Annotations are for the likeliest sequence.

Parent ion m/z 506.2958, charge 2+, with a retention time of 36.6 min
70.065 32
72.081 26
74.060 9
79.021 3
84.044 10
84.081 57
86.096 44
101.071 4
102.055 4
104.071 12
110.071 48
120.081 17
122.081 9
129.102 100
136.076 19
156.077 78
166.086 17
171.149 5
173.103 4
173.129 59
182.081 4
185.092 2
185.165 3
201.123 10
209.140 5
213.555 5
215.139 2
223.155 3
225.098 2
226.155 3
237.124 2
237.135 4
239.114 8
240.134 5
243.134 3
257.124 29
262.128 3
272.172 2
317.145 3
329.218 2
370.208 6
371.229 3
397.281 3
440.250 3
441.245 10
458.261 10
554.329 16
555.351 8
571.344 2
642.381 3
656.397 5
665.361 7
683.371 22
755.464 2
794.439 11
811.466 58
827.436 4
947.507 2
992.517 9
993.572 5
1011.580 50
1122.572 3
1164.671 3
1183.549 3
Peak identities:
* 74.060 = imm T
* 84.044 = imm E-H2O
* 84.081 = imm K-NH3
* 86.096 = imm L/I
* 102.055 = imm E
* 110.071 = imm H
* 156.077 = y1
* 173.129 = a2
* 201.123 = b2
* 215.139 = int. IT
* 239.114 = y2-H2O
* 243.134 = int. EI
* 257.124 = y2
* 329.218 = b3
* 370.208 = y3
* 371.229 = int. IKE
* 440.250 = b4-H2O
* 441.245 = y4
* 458.261 = b4
* 554.329 = y5
* 571.344 = b5
* 642.381 = b6
* 665.361 = y6-H2O
* 683.371 = y6
* 755.464 = b7
* 794.439 = y7-NH3
* 811.466 = y7
* 1011.580 = p
First choice: SIKEIAITH (confidence 99%)
Modified residues: none | Elemental formula: C45H78N12O14 | Error: +1.0 ppm

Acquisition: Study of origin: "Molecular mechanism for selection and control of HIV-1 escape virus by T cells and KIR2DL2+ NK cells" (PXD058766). The study covers Homo sapiens and Human immunodeficiency virus 1. Experimental condition: strain: CD4.221-C*12:02; material: B lymphoblastoid cells; treatment: HIV-1 NL4-3 PolV472A infection; genotype: virus Pol V472A mutant; time: 3 days post infection; extract: HLA class I peptides (W6/32 immunoprecipitation); fraction: odd fraction pool. The analysis was done without digesting the sample with a protease. Instrument | Q Exactive HF.